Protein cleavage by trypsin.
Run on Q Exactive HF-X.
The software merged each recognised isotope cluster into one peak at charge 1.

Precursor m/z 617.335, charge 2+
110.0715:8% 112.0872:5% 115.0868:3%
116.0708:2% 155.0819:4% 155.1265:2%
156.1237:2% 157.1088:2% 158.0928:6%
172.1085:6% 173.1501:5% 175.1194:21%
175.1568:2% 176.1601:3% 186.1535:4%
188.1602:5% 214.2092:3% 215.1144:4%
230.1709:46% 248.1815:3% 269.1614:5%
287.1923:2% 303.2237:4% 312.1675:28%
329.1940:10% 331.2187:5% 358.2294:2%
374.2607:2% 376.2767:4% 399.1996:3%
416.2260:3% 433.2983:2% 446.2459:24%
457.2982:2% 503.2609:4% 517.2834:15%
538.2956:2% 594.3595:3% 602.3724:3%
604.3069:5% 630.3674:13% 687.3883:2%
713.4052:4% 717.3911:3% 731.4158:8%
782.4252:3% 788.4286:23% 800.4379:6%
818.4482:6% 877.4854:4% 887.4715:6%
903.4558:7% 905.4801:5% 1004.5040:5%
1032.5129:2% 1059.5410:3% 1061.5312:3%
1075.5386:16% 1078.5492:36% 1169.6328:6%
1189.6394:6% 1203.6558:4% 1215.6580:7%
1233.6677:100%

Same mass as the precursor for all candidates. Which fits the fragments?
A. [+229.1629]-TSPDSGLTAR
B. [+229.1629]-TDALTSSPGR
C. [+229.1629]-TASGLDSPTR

B
How many b and y ions does each candidate match? 5 for A, 15 for B and 4 for C.

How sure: 99%
Fragment annotation: 1233.6677 is p | 230.1709 is tag ion | 312.1675 is y3-NH3 | 446.2459 is b2 | 788.4286 is y8 | 175.1194 is y1 | 517.2834 is b3 | 630.3674 is b4 | 329.1940 is y3 | 731.4158 is b5 | 903.4558 is y9 | 158.0928 is y1-NH3 | 887.4715 is b7-H2O | 818.4482 is b6 | 800.4379 is b6-H2O | 905.4801 is b7 | 112.0872 is imm R-NH3 | 604.3069 is y6 | 331.2187 is b1 | 503.2609 is y5 | 713.4052 is b5-H2O | 877.4854 is a7 | 303.2237 is a1 | 215.1144 is y2-NH3 | 399.1996 is y4-NH3 | 602.3724 is a4 | 416.2260 is y4 | 717.3911 is y7 | 157.1088 is y1-H2O